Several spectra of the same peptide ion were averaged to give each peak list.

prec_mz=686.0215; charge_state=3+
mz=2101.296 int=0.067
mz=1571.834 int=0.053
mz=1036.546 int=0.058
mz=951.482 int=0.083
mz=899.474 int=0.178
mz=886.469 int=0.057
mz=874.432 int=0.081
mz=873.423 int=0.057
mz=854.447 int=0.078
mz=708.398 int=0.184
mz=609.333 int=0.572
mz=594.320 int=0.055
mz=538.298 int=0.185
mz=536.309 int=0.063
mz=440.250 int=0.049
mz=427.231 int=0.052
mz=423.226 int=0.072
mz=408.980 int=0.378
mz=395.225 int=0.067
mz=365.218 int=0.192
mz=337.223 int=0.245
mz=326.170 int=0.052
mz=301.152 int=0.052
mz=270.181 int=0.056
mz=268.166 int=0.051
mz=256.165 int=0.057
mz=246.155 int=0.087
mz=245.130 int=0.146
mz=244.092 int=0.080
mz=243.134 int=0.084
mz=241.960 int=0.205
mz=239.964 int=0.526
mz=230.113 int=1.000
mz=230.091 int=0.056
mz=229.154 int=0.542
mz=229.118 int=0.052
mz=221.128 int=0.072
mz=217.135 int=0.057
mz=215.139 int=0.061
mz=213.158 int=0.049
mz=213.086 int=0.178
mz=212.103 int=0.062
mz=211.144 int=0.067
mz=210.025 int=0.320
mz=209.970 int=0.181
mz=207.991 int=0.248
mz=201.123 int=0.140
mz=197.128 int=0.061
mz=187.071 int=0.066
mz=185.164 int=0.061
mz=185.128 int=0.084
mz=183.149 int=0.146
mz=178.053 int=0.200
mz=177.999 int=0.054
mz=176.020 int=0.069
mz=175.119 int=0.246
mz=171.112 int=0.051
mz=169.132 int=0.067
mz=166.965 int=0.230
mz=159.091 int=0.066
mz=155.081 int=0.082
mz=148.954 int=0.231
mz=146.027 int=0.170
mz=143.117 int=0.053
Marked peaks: y1 +R 175.119 | y4 +SLY 538.298 | y5 +A 609.333 | y6 +V 708.398 | y8 +DQ 951.482 | b4 440.250 | b4-NH3 423.226 | b5-NH3 536.309 | b8-NH3 854.447
Best match: QPTLLFNGYADQVASLYR
Probability correct: 85%
Competing matches: none in contention
Modified residues: none
Backbone bonds with an ion: 6 of 17
Residues the ladder does not order: Q1-L4, L5-A10, D11-Q12, S15-Y17

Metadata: The sample is from Escherichia coli. Acquired with HCD fragmentation.